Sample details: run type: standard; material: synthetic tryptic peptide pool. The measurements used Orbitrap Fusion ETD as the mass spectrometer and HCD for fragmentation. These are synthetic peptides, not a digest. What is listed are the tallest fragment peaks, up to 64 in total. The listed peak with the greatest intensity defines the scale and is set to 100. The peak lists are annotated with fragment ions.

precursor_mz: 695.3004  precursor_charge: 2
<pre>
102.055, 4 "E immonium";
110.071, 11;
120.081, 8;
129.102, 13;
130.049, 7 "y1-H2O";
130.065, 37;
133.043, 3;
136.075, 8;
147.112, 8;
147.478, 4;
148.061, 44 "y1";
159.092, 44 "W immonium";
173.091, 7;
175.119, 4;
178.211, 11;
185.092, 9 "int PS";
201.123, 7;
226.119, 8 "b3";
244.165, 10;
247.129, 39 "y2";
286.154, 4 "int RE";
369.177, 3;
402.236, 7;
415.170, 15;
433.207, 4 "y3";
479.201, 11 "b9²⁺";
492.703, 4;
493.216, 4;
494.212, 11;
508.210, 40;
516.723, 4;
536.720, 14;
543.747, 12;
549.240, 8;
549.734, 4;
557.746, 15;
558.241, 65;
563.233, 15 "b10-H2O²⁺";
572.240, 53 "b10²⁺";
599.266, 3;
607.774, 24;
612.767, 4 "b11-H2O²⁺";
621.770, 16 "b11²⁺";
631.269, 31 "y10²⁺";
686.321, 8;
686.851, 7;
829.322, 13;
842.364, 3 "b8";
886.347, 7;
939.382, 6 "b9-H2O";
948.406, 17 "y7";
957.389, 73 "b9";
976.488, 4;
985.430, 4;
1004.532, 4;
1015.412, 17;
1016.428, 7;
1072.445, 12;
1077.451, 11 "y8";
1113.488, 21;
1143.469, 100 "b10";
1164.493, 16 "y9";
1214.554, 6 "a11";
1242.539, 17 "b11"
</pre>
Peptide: AGPSEDREDWVE (almost certain, 99%)
Modified residues: none; Error: +1.3 ppm; Share of listed intensity explained: 54%; Bonds covered: 8 of 11; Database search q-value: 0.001; Measured neutral mass: 1388.586 Da; Cleavage: one end was not made by the enzyme